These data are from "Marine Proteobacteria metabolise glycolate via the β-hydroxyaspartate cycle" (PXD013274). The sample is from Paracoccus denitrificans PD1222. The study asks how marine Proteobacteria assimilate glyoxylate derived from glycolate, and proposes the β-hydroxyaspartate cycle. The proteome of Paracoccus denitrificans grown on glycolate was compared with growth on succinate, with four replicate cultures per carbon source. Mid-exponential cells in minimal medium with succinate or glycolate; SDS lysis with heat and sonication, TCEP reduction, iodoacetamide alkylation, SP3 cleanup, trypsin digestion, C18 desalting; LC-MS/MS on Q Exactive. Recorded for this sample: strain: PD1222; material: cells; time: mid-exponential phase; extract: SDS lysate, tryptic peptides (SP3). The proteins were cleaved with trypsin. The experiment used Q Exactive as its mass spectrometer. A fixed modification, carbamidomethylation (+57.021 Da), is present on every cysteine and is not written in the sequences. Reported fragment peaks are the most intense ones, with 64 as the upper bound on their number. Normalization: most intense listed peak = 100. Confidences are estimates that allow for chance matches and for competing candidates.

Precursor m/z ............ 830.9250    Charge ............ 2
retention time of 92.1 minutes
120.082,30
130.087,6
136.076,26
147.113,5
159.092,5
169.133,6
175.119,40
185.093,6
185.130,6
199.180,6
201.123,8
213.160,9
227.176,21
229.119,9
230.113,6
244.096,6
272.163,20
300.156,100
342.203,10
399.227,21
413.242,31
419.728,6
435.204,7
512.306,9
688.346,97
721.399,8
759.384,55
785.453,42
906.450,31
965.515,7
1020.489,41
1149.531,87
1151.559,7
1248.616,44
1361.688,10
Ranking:
1. ADILVENFAPGVMER - confident, 99%
Mods: none
Elemental formula: C73H117N19O23S
Theoretical neutral mass: 1659.8290 Da
Matched intensity: 80%
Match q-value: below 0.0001
Source protein: L-carnitine dehydratase/bile acid-inducible protein F (Pden_3227, A1B714)
Observed mass: 1659.835 Da
Peak identities: 300.156 b3 | 688.346 y6 | 1149.531 y10 | 759.384 y7 | 1248.616 y11 | 1020.489 y9 | 175.119 y1 | 906.450 y8 | 413.242 b4 | 120.082 Imm-F | 227.176 IL internal | 272.163 a3 | 342.203 DIL internal | 1361.688 y12 | 512.306 b5 | 229.119 DI internal | 213.160 LV internal | 201.123 DI-CO internal | 435.204 y3 | 199.180 IL-CO internal